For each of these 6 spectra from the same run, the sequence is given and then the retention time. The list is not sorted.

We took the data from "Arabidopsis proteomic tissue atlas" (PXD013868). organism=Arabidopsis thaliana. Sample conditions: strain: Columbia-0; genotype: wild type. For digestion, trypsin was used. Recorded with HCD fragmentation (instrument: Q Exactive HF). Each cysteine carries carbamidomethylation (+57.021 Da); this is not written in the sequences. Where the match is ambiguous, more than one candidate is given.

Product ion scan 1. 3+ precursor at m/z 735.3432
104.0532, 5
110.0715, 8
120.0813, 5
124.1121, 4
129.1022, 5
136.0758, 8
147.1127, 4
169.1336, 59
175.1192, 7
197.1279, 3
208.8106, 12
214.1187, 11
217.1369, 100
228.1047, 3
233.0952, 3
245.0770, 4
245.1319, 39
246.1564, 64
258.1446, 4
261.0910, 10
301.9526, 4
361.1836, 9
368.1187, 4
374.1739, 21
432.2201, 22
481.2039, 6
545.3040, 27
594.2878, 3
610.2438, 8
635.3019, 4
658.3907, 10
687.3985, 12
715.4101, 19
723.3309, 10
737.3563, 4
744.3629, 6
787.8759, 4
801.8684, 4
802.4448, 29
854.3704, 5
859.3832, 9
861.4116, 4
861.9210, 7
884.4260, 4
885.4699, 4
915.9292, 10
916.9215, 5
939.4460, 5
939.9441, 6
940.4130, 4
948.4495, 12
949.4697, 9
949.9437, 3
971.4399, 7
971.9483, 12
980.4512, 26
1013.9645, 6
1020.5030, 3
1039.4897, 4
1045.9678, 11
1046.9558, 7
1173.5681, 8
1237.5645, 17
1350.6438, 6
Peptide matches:
- IMEIDDHIGCAM[Oxidation]SGLIADAR	99%
Ions assigned: Imm-M = 104.0532, Imm-H = 110.0715, y1 = 175.1192, a2 = 217.1369, int. ME-CO = 233.0952, b2 = 245.1319, y2 = 246.1564, int. SGL = 258.1446, int. ME = 261.0910, y3 = 361.1836, int. DDH = 368.1187, b3 = 374.1739, y4 = 432.2201, int. IDDH = 481.2039, y5 = 545.3040, y6 = 658.3907, y7 = 715.4101, y14 2+ = 744.3629, y15 2+ = 801.8684, y8 = 802.4448, b7 = 854.3704, y16 2+ = 859.3832, y17 2+ = 915.9292, y18-CH4SO 2+ = 948.4495, y9 = 949.4697, y18-H2O 2+ = 971.4399, y18-H2O 2+ 13C = 971.9483, y18 2+ = 980.4512, y19-CH4SO 2+ = 1013.9645, y10 = 1020.5030, y19 2+ = 1045.9678, y12-CH4SO = 1173.5681, y12 = 1237.5645, y13 = 1350.6438
Elution time: 77.8 minutes

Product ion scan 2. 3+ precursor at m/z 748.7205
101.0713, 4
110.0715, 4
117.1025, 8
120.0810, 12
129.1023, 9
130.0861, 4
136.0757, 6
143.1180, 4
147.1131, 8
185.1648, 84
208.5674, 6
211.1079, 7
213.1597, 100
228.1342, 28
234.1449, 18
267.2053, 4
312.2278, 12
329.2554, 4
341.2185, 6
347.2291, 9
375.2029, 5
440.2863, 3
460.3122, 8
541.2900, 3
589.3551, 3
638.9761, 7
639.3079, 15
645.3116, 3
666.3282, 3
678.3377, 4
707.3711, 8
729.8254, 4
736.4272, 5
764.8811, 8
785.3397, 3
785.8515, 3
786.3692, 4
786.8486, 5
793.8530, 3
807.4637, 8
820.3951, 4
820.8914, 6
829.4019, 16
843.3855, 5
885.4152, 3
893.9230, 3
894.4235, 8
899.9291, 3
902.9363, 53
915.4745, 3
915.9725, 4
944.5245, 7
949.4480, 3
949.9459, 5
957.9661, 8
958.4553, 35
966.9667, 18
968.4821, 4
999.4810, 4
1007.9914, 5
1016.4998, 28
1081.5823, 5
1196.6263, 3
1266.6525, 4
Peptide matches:
- VLVQFEDFANHHAFELLSK	99%
Ions assigned: Imm-Q = 101.0713, Imm-H = 110.0715, Imm-F = 120.0810, y1-H2O = 129.1023, y1-NH3 = 130.0861, y1 = 147.1131, a2 = 185.1648, b2 = 213.1597, int. VQ = 228.1342, y2 = 234.1449, b3 = 312.2278, int. LVQ = 341.2185, y3 = 347.2291, int. VQF = 375.2029, b4 = 440.2863, y4 = 460.3122, y9 2+ = 541.2900, y5 = 589.3551, y12 2+ = 707.3711, y6 = 736.4272, y13 2+ = 764.8811, y7 = 807.4637, y14-H2O 2+ = 820.3951, y14-NH3 2+ = 820.8914, y14 2+ = 829.4019, y15-H2O 2+ = 893.9230, y15-NH3 2+ = 894.4235, y15 2+ = 902.9363, y8 = 944.5245, y16-H2O 2+ = 957.9661, y16-NH3 2+ = 958.4553, y16 2+ = 966.9667, y17-NH3 2+ = 1007.9914, y17 2+ = 1016.4998, y9 = 1081.5823, y11 = 1266.6525
Elution time: 97.4 minutes

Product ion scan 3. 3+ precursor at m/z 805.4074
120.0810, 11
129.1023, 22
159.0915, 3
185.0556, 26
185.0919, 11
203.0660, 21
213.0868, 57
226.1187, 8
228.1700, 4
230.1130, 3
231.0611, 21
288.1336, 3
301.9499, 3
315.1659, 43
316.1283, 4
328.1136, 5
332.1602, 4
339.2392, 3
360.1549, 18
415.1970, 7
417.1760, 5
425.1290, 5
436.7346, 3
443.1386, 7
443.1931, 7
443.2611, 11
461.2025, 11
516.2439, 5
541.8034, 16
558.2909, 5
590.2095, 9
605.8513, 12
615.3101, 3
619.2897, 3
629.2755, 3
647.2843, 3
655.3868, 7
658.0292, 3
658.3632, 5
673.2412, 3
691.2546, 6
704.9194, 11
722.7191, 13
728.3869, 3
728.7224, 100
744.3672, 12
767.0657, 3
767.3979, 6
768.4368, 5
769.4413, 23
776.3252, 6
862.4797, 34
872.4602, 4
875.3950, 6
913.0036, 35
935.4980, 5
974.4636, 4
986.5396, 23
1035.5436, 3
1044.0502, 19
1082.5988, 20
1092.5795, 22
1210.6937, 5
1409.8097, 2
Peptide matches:
- DDPDFTWEVVKPLKWDKPQA	99%
Ions assigned: Imm-F = 120.0810, Imm-W = 159.0915, int. DP-CO = 185.0919, a2 = 203.0660, int. DP = 213.0868, int. PQ = 226.1187, int. VK = 228.1700, b2 = 231.0611, int. TW = 288.1336, y3 = 315.1659, int. WE = 316.1283, b3 = 328.1136, int. KPL = 339.2392, int. PDF = 360.1549, int. WEV = 415.1970, int. TWE = 417.1760, b4-H2O = 425.1290, y7 2+ = 436.7346, b4 = 443.1386, y4 = 443.2611, int. PDFT = 461.2025, int. TWEV = 516.2439, y9 2+ = 541.8034, y5 = 558.2909, b5 = 590.2095, y10 2+ = 605.8513, int. PDFTW = 647.2843, y11 2+ = 655.3868, b6-H2O = 673.2412, b6 = 691.2546, y12 2+ = 704.9194, y18 3+ = 728.7224, y6 = 744.3672, y19 3+ = 767.0657, y19 3+ 13C = 767.3979, int. PLKWDK = 768.4368, y13 2+ = 769.4413, int. PDFTWE = 776.3252, y14 2+ = 862.4797, y7 = 872.4602, y15 2+ = 913.0036, y16 2+ = 986.5396, y17-NH3 2+ = 1035.5436, y17 2+ = 1044.0502, y9 = 1082.5988, y18 2+ = 1092.5795, y10 = 1210.6937
Elution time: 91.8 minutes

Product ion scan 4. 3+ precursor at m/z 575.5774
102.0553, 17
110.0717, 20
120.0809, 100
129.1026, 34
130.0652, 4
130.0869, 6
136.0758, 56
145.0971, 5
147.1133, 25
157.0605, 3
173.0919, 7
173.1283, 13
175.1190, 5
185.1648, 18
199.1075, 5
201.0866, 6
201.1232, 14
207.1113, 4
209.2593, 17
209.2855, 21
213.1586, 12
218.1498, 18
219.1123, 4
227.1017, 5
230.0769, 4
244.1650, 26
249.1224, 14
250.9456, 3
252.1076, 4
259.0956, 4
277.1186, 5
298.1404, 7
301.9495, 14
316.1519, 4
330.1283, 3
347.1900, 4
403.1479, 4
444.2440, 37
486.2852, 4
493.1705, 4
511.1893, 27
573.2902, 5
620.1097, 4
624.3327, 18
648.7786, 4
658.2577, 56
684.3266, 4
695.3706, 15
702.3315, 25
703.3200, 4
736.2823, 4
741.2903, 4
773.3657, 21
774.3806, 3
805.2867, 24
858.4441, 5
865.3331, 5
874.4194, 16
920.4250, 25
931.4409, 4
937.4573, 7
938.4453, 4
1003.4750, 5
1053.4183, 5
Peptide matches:
- HNGSDFM[Oxidation]FAEEPEAK	99%
Ions assigned: Imm-E = 102.0553, Imm-H = 110.0717, Imm-F = 120.0809, y1-H2O = 129.1026, y1-NH3 = 130.0869, y1 = 147.1133, int. AE-CO = 173.0919, int. EP-CO = 199.1075, int. AE = 201.0866, y2-NH3 = 201.1232, y2 = 218.1498, int. FA = 219.1123, int. EP = 227.1017, b2 = 252.1076, int. PEA = 298.1404, int. AEE = 330.1283, y3 = 347.1900, b7 2+ = 403.1479, y4 = 444.2440, b5-H2O = 493.1705, b5 = 511.1893, y5 = 573.2902, b6 = 658.2577, y6-H2O = 684.3266, y6 = 702.3315, b7-CH4SO = 741.2903, y7 = 773.3657, b7 = 805.2867, y8 = 920.4250, y9-CH4SO = 1003.4750
Elution time: 55.4 minutes

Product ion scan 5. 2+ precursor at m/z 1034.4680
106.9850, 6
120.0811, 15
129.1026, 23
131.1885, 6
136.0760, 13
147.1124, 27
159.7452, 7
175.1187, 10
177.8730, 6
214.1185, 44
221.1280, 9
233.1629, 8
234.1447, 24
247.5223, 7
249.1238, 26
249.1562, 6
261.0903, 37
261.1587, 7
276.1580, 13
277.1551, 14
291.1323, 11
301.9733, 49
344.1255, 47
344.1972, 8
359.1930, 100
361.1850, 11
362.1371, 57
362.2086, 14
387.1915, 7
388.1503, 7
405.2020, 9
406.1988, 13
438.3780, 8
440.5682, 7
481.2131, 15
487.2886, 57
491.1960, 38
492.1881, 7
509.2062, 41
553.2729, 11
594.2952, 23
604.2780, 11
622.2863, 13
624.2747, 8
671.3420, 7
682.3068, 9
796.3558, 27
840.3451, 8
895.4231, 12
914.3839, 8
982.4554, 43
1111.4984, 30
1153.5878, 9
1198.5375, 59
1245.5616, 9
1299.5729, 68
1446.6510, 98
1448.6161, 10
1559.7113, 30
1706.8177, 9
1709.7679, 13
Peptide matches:
- METFLFTSESVNEGHPDK	99%
Ions assigned: Imm-F = 120.0811, y1-H2O = 129.1026, y1 = 147.1124, int. VN = 214.1185, int. TF-CO = 221.1280, int. FL-CO = 233.1629, int. TF = 249.1238, b2 = 261.0903, int. FL = 261.1587, b3-H2O = 344.1255, int. TFL-H2O = 344.1972, y3 = 359.1930, b3 = 362.1371, int. TFL = 362.2086, a4 = 481.2131, b4-H2O = 491.1960, b4 = 509.2062, y5 = 553.2729, a5 = 594.2952, b5-H2O = 604.2780, b5 = 622.2863, y6 = 682.3068, y7 = 796.3558, y8 = 895.4231, y9 = 982.4554, y10 = 1111.4984, y11 = 1198.5375, y12 = 1299.5729, y13 = 1446.6510, y14 = 1559.7113, y15 = 1706.8177, b15 = 1709.7679
Elution time: 77.9 minutes

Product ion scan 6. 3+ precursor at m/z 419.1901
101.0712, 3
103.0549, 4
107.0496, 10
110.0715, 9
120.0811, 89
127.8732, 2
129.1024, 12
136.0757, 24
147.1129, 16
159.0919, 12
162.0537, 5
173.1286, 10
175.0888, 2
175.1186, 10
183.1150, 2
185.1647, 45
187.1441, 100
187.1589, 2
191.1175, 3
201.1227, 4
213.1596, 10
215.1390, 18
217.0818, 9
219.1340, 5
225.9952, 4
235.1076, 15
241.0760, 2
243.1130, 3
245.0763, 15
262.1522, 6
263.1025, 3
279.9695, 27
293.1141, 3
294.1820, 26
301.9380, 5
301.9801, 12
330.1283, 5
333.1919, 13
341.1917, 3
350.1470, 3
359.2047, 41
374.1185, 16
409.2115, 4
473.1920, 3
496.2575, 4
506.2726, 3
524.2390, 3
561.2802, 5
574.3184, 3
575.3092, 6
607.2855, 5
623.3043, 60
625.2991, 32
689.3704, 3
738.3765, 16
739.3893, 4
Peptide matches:
- DEEVNYFPSR	99%
Ions assigned: Imm-F = 120.0811, Imm-Y = 136.0757, y1 = 175.1186, a2 = 217.0818, b2 = 245.0763, y2 = 262.1522, y3-H2O = 341.1917, y3 = 359.2047, b3 = 374.1185, b4 = 473.1920, y4 = 506.2726
Elution time: 60.0 minutes